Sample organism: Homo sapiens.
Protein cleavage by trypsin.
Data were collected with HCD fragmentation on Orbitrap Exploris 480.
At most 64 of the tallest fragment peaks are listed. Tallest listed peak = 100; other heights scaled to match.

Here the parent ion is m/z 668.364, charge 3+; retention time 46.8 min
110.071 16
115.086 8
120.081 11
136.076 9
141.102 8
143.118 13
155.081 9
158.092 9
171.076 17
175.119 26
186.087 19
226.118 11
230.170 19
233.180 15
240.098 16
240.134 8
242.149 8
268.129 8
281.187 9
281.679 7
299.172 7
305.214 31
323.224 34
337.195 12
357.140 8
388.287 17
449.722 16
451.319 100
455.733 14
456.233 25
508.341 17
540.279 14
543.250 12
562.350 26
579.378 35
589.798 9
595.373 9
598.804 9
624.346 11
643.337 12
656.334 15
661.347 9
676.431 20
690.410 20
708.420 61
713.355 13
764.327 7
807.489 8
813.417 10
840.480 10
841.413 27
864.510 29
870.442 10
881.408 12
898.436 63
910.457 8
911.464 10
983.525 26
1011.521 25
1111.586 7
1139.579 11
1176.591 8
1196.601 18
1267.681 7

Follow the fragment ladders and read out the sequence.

The precursor's neutral mass is 2002.070 Da, given m/z 668.364 and charge 3+.

y series, read from the C-terminus, starting from water plus a proton (19.018):
y1 451.319: +432.301 = K(+304.21)
y2 579.378: +128.059 = Q
y3 708.420: +129.042 = E
y4 807.489: +99.069 = V
y5 864.510: +57.021 = G
From the last y ion to the whole peptide (MH+): 1138.57 = a gap that this step does not resolve

b ladder from the N-terminus, baseline proton = 1.007:
b(n) 543.250: +542.243 = a gap that this step does not resolve
b(n) 656.334: +113.084 = L/I
b(n) 713.355: +57.021 = G
b(n) 841.413: +128.058 = Q
b(n) 898.436: +57.023 = G
b(n) 1011.521: +113.085 = L/I
b(n) 1139.579: +128.058 = Q
b(n) 1196.601: +57.022 = G

That gives <gap 542.243>LGQGLQGVEQK[TMTpro]; these steps do not settle the rest. L is written for L/I.

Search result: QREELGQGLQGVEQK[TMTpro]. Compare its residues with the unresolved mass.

542.243 Da is QREE, whose residues add up to 542.245.
Peptide mass: 2002.077 Da (calculated).

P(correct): 98%
Ions assigned: 451.319 y1; 579.378 y2; 708.420 y3; 807.489 y4; 864.510 y5; 543.250 b4; 656.334 b5; 713.355 b6; 841.413 b7; 898.436 b8; 449.722 b8 2+; 1011.521 b9; 1139.579 b10; 1196.601 b11; 598.804 b11 2+; 562.350 y2-NH3; 281.679 y2-NH3 2+; 690.410 y3-H2O; 881.408 b8-NH3; 589.798 b11-H2O 2+; 813.417 a7; 870.442 a8; 983.525 a9; 1111.586 a10; 158.092 int. GQ-CO; 186.087 int. GQ; 242.149 int. LQ; 299.172 int. LGQ; 305.214 tag ion